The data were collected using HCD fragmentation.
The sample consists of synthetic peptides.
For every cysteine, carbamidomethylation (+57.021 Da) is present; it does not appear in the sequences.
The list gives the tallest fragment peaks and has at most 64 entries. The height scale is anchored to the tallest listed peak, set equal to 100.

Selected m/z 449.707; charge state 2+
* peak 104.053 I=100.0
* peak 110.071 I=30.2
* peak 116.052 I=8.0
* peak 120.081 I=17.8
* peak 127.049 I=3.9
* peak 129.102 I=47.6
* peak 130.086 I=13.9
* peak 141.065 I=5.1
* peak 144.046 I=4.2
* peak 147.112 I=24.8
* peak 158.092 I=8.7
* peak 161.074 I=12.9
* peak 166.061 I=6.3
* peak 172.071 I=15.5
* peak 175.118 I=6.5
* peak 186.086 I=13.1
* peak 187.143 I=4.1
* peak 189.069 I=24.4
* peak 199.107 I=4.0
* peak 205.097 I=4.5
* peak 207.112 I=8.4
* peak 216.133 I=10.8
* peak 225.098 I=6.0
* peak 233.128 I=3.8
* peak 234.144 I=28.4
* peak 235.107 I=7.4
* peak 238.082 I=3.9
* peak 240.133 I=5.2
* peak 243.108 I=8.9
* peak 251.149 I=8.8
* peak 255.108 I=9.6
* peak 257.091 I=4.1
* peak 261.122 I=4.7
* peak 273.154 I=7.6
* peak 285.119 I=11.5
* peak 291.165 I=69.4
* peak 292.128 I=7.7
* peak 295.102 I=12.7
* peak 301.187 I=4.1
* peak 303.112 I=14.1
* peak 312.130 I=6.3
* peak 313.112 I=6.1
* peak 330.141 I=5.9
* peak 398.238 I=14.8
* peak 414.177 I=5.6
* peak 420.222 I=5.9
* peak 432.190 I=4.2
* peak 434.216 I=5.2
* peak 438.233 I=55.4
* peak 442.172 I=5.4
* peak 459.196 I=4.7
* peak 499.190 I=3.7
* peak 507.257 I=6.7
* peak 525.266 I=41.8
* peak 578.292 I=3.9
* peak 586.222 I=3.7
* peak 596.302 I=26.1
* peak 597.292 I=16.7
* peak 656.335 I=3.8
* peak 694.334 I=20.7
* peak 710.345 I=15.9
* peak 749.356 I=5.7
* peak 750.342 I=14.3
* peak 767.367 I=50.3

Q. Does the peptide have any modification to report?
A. No modifications to list.

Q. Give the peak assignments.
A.
147.112: y1
234.144: y2
291.165: y3
438.233: y4
525.266: y5
596.302: y6
710.345: y7
767.367: y8
189.069: b2
303.112: b3
129.102: y1-18
130.086: y1-17
216.133: y2-18
273.154: y3-18
420.222: y4-18
507.257: y5-18
578.292: y6-18
749.356: y8-18
750.342: y8-17
161.074: a2
158.092: NA-28 internal
172.071: GN internal
186.086: NA internal
205.097: FG internal
207.112: SF-28 internal
235.107: SF internal
243.108: GNA internal
292.128: SFG internal
330.141: GNAS internal
104.053: immonium M
120.081: immonium F

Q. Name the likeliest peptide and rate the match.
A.
1. MGNASFGSK, 0.99

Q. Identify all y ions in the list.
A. y1, y2, y3, y4, y5, y6, y7 and y8.